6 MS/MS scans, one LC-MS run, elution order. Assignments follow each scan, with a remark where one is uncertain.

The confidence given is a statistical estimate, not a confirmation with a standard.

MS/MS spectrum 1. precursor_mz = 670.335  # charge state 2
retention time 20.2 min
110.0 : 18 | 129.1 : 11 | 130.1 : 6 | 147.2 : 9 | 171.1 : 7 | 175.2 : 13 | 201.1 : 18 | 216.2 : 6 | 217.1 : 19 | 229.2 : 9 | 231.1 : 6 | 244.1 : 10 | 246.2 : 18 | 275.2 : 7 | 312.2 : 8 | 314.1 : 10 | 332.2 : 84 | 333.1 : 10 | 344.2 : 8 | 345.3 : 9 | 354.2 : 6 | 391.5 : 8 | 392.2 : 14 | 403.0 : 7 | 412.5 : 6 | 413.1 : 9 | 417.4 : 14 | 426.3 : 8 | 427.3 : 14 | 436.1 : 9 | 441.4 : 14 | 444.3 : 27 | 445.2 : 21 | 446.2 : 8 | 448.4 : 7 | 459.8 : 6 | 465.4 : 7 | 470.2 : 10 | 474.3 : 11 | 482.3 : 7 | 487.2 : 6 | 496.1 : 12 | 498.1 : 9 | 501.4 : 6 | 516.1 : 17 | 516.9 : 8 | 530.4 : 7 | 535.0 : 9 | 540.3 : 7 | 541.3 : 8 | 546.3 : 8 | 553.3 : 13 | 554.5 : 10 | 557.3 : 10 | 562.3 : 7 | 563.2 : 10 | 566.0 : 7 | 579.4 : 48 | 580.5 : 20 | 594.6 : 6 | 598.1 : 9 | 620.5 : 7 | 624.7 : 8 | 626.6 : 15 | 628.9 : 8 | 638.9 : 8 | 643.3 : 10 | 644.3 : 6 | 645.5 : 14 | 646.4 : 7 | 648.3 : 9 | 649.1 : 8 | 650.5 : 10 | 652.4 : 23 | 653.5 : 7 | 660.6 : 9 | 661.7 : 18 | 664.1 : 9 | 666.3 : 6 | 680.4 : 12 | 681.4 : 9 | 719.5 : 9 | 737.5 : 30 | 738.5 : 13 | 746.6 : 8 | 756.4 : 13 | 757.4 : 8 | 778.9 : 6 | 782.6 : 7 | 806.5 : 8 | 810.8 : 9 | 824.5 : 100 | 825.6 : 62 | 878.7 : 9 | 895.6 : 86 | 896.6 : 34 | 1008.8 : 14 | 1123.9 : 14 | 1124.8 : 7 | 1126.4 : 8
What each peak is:
mz,ion
175.2,y1
246.2,y2
345.3,y3
482.3,y4
579.4,y5
680.4,y6
737.5,y7
824.5,y8
895.6,y9
448.4,y9++
217.1,b2
332.2,b3
445.2,b4
229.2,y2-NH3
465.4,y4-NH3
806.5,y8-H2O
314.1,b3-H2O
427.3,b4-H2O
643.3,b7-NH3
661.7,p-H2O++
110.0,H immonium
446.2,b4 iso1
580.5,y5 iso1
738.5,y7 iso1
825.6,y8 iso1
896.6,y9 iso1
Sequence: TN(deam)DLASGTPHVAR (98%)
Modifications: deamidation on N2
Calculated monoisotopic mass: 1338.6528 Da
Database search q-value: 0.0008

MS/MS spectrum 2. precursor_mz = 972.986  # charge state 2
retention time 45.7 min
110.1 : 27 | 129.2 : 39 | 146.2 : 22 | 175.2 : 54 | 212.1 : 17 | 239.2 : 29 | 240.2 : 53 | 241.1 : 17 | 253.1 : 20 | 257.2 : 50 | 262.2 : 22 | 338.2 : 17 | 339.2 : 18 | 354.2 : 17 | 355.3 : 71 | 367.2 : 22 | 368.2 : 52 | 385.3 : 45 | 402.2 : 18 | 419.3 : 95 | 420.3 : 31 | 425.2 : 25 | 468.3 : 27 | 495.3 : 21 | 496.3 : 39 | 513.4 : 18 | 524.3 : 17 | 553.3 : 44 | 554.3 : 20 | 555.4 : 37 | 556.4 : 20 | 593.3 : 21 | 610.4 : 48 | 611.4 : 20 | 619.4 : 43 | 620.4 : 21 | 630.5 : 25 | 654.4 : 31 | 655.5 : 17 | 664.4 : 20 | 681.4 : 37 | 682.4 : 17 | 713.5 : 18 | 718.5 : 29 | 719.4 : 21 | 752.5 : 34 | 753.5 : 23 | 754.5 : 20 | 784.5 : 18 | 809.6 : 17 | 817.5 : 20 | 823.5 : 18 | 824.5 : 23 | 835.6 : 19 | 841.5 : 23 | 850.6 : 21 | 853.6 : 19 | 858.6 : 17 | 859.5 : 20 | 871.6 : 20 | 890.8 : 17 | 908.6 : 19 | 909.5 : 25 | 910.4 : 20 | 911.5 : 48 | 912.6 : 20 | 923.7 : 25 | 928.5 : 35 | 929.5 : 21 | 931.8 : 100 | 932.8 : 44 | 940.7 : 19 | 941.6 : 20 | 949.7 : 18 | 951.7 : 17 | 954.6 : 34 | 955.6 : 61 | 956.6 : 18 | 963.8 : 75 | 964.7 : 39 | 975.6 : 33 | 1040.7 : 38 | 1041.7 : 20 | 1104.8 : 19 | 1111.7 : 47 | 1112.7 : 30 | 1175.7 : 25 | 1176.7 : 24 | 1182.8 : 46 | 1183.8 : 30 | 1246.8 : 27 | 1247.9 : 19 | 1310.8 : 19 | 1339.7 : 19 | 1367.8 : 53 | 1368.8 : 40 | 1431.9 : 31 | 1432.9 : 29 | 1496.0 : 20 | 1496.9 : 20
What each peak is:
mz,ion
175.2,y1
419.3,y3
619.4,y5
718.5,y6
817.5,y7
975.6,y9
1175.7,y11
1246.8,y12
1431.9,y15
908.6,y18++
257.2,b2
385.3,b3
513.4,b4
402.2,y3-NH3
239.2,b2-H2O
240.2,b2-NH3
367.2,b3-H2O
368.2,b3-NH3
495.3,b4-H2O
496.3,b4-NH3
610.4,b6-NH3
681.4,b7-NH3
963.8,p-H2O++
420.3,y3 iso1
611.4,b6-NH3 iso1
620.4,y5 iso1
682.4,b7-NH3 iso1
1247.9,y12 iso1
1432.9,y15 iso1
Sequence: QQQQGGAAAESAVVSIPM(ox)R with an M+1 precursor (99%)
Modifications: oxidation on M18
Calculated monoisotopic mass: 1942.9531 Da
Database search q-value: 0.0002
Organism: Toxoplasma gondii

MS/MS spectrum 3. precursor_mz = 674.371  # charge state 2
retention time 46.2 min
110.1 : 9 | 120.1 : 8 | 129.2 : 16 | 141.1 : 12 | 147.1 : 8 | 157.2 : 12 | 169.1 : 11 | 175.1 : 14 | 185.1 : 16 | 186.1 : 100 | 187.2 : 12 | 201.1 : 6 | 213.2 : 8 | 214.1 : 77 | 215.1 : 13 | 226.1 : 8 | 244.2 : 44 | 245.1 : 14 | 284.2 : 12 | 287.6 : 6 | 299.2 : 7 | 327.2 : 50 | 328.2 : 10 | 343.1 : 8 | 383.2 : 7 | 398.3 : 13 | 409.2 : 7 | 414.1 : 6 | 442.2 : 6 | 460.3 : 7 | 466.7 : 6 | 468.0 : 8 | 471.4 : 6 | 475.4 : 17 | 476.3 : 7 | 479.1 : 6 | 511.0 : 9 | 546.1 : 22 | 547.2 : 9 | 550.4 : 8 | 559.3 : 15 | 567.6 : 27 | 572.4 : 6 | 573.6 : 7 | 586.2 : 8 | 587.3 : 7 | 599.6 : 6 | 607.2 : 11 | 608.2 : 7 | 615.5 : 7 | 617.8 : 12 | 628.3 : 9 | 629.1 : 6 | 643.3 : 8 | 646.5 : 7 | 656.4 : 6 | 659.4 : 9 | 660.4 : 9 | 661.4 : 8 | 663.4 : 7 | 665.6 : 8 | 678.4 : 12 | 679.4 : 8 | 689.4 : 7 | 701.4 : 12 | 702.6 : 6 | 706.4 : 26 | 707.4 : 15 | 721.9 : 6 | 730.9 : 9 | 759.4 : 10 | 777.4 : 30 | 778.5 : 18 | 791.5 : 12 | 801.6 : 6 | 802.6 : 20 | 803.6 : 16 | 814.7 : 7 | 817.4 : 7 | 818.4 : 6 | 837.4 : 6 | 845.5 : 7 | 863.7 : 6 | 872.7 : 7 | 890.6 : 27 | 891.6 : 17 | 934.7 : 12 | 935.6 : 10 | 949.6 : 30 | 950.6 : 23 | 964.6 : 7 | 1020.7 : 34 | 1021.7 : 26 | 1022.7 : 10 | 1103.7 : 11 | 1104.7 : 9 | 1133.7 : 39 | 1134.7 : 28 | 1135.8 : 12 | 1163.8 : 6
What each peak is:
mz,ion
147.1,y1
244.2,y2
471.4,y4
701.4,y6
802.6,y7
949.6,y8
475.4,y8++
1020.7,y9
511.0,y9++
1133.7,y10
567.6,y10++
214.1,b2
327.2,b3
398.3,b4
646.5,b6
1103.7,b10
129.2,y1-H2O
186.1,a2
120.1,F immonium
950.6,y8 iso1
1021.7,y9 iso1
1104.7,b10 iso1
1134.7,y10 iso1
Sequence: NVLAFTDDKVPK with an M+1 precursor (99%)
Modifications: none
Calculated monoisotopic mass: 1345.7242 Da
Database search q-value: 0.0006
Organism: Toxoplasma gondii

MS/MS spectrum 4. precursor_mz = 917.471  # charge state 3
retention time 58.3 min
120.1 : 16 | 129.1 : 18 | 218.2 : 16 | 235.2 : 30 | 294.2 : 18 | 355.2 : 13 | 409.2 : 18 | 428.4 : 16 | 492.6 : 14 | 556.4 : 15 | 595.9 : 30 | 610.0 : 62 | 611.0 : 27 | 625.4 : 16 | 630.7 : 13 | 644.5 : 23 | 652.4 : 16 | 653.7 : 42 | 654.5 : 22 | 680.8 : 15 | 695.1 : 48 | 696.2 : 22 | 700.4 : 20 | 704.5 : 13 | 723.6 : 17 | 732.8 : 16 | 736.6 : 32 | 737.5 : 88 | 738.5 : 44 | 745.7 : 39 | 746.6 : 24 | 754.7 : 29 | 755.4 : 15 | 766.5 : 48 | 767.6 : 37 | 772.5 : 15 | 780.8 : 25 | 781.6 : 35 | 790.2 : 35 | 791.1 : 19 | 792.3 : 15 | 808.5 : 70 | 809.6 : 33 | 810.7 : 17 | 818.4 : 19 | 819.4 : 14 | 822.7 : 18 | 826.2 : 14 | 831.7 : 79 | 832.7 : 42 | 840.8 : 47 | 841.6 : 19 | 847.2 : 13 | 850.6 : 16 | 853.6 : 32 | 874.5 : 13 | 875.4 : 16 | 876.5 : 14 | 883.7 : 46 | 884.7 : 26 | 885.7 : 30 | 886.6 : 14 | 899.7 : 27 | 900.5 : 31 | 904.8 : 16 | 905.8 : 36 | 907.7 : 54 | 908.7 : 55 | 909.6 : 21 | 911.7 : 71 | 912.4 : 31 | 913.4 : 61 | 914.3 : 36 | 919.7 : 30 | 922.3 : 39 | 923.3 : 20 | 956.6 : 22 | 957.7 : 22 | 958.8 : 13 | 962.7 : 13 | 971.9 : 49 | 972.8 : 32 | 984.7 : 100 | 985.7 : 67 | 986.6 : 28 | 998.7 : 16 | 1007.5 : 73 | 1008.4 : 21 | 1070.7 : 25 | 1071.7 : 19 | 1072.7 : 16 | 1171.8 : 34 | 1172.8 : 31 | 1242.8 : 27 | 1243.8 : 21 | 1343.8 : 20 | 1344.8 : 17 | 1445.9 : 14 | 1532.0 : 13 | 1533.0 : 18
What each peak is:
mz,ion
218.2,y2
737.5,y7
808.5,y8
907.7,y9
1070.7,y10
1171.8,y11
1242.8,y12
1343.8,y13
1532.0,y15
883.7,y17++
984.7,b9
610.0,b11++
653.7,b12++
754.7,b14++
790.2,b15++
840.8,b16++
922.3,b17++
971.9,b18++
1007.5,b19++
962.7,b18-H2O++
956.6,a9
766.5,b7 or y15++
120.1,F immonium
738.5,y7 iso1
809.6,y8 iso1
985.7,b9 iso1
1071.7,y10 iso1
1172.8,y11 iso1
1243.8,y12 iso1
1344.8,y13 iso1
Sequence: VRVPAQDFAPHSTTATYVAPSTSFAK with an M+1 precursor (50%); or VRVPAQ(deam)DFAPHSTTATYVAPSTSFAK (45%)
Organism: Toxoplasma gondii

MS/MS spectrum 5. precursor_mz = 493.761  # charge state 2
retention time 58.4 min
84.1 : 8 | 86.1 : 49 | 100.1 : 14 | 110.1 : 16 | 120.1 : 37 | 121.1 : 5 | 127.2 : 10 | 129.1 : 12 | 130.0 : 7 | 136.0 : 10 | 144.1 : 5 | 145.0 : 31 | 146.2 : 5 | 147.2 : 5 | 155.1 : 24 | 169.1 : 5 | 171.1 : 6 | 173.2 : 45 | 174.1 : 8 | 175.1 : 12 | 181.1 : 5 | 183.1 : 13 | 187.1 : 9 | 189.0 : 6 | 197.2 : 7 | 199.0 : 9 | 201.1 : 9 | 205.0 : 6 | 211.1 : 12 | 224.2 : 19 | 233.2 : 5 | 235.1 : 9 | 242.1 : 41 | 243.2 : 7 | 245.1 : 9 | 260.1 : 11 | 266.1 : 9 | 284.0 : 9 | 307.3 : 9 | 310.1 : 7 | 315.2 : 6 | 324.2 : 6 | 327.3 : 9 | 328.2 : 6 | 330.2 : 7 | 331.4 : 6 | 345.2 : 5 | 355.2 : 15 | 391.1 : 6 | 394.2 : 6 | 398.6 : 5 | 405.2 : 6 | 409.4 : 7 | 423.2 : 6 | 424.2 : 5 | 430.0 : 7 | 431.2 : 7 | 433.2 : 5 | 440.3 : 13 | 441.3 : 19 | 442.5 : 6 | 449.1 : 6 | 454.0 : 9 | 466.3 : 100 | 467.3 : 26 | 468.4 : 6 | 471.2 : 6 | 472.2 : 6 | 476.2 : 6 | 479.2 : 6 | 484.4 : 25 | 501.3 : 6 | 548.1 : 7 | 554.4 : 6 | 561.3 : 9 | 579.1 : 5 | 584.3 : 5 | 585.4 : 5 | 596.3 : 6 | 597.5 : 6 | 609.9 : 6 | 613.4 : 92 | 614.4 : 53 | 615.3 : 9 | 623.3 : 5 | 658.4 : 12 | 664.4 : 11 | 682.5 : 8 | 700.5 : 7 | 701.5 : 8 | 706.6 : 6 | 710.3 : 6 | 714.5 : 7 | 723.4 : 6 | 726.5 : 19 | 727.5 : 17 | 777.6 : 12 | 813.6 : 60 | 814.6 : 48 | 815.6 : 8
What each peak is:
mz,ion
175.1,y1
409.4,y3
466.3,y4
613.4,y5
307.3,y5++
726.5,y6
813.6,y7
173.2,b2
260.1,b3
596.3,y5-NH3
155.1,b2-H2O
242.1,b3-H2O
355.2,b4-H2O
145.0,a2
484.4,p-H2O++
86.1,L/I immonium
120.1,F immonium
467.3,y4 iso1
Sequence: ATSLFGFSR with an M+1 precursor (99%)
Modifications: none
Calculated monoisotopic mass: 984.5029 Da
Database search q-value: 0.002
Organism: Toxoplasma gondii

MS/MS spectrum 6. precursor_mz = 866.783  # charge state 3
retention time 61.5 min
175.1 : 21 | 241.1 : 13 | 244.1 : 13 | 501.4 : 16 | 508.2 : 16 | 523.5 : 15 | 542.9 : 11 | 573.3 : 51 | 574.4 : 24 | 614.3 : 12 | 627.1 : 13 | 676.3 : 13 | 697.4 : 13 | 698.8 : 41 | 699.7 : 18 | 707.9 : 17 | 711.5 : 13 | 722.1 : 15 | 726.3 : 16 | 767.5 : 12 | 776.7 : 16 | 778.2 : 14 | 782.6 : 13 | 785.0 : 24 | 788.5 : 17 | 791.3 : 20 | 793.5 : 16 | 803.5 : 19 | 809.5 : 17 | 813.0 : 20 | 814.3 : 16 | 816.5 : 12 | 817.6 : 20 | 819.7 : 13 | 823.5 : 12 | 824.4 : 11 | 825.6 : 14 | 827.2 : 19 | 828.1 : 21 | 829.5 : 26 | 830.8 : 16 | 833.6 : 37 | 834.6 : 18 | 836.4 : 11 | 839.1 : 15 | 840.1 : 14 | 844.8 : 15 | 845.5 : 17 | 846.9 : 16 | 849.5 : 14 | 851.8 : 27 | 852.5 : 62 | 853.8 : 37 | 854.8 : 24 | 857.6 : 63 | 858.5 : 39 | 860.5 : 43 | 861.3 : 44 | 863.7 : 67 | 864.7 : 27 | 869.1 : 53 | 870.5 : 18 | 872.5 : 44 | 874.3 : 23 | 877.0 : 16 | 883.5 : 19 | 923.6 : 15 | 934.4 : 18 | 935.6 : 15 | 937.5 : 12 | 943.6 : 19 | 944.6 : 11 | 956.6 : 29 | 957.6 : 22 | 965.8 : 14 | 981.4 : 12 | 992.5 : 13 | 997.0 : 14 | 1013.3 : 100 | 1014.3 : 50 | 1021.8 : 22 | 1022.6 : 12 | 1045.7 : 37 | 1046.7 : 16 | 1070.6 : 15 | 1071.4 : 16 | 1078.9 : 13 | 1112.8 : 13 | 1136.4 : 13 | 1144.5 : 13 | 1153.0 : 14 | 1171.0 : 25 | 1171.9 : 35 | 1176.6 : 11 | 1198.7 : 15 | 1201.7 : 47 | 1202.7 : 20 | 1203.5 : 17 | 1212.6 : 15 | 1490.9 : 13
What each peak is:
mz,ion
175.1,y1
508.2,y4
833.6,y7
1201.7,y11
828.1,y15++
863.7,y16++
956.6,y18++
1013.3,y19++
1070.6,y20++
1171.0,y22++
573.3,b5
872.5,b8
943.6,b9
698.8,b13++
981.4,b19++
1045.7,b20++
241.1,b2-NH3
1022.6,b10-H2O
860.5,p-H2O+++
574.4,b5 iso1
834.6,y7 iso1
944.6,b9 iso1
1202.7,y11 iso1
Sequence: TRAEDLGEAPLSRPASIPVEMTTR with an M+1 precursor (99%)
Modifications: none
Calculated monoisotopic mass: 2596.3279 Da
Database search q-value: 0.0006
Organism: Toxoplasma gondii

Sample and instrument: organism=Toxoplasma gondii. Proteins were digested with trypsin. Analysis was carried out on Orbitrap Eclipse. Low-resolution MS/MS; allow 0.5 m/z on fragment masses.